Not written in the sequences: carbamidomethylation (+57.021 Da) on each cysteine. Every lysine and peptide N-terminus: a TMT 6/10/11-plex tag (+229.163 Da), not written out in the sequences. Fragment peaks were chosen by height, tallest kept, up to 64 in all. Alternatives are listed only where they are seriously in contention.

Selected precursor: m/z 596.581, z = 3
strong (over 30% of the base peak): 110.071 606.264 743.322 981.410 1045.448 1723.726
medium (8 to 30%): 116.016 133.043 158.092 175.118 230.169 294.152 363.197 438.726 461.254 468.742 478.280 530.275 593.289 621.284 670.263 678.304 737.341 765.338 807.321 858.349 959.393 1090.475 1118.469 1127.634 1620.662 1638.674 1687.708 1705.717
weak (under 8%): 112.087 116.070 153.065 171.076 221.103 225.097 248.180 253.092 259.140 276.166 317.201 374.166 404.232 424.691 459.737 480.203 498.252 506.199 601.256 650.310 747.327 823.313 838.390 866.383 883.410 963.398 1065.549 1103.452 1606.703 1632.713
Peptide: SSGCGSTDHM(+15.99)CSTR (secure)
Formula: C63[13C]4H111N22[15N]O28S3
Monoisotopic mass: 1786.7236 Da
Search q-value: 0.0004
Neutral mass: 1786.721 Da
Assignments: 110.07: immonium H, 112.09: immonium R-NH3, 133.04: immonium C(cam), 158.09: y1-NH3, 175.12: y1, 230.17: tag ion, 259.14: y2-NH3, 276.17: y2, 317.20: b1, 363.20: y3, 404.23: b2, 461.25: b3, 506.20: y4-NH3, 593.29: a4, 606.26: y5-CH4SO, 621.28: b4, 650.31: a5, 670.26: y5, 678.30: b5, 737.34: a6, 743.32: y6-CH4SO, 747.33: b6-H2O, 765.34: b6, 807.32: y6, 838.39: a7, 858.35: y7-CH4SO, 866.38: b7, 959.39: y8-CH4SO, 963.40: b8-H2O, 981.41: b8, 1090.48: a9, 1103.45: y10-CH4SO, 1118.47: b9

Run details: The sample was taken from Nematostella vectensis. Experimental condition: material: decellularized mesoglea (extracellular matrix). Enzyme used for proteolysis: trypsin. The instrument used was Q Exactive.